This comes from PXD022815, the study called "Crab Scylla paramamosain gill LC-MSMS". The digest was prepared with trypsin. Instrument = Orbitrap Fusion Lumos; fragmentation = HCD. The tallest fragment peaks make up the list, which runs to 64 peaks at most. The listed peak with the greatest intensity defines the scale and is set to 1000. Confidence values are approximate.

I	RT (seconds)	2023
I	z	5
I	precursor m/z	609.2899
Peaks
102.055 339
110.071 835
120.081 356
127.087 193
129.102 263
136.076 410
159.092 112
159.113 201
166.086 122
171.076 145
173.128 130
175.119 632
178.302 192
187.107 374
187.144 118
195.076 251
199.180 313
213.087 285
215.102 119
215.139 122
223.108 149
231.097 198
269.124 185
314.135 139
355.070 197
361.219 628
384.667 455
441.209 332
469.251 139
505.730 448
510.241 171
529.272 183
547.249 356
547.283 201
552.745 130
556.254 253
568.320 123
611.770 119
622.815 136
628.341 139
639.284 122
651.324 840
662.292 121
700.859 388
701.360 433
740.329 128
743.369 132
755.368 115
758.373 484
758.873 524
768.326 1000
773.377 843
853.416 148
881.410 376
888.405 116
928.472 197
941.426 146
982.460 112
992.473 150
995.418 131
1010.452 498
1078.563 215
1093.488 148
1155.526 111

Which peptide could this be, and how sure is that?
HRTDEEIETETSVDVGSLRDPEADSVR
Certainty: high, 99%

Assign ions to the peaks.
b6 768.326, y7 773.377, y12 2+ 651.324, imm H 110.071, y1 175.119, y3 361.219, y14 2+ M+1 758.873, b8 1010.452, y14 2+ 758.373, b6 2+ 384.667, b8 2+ 505.730, y13 2+ M+1 701.360, y13 2+ 700.859, b7 881.410, SV internal 187.107, b9-H2O 2+ 547.249, imm E 102.055, b7 2+ 441.209, DP internal 213.087, b9 2+ 556.254, SV-CO internal 159.113, y5 547.283, ET internal 231.097, y5-H2O 529.272, b4 510.241, a7 853.416, b9-H2O 1093.488, y11 2+ 622.815, a6 740.329, b5 639.284, b11-H2O 2+ 662.292, VD internal 215.102, b10-H2O 2+ 611.770, y8 888.405, y7-H2O 755.368, a8 982.460

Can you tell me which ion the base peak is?
For m/z 768.326, the assignment is b6: the first 6 residues (HRTDEE), charge 1+.

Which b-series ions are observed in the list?
b4, b5, b6, b7, b8 and b9.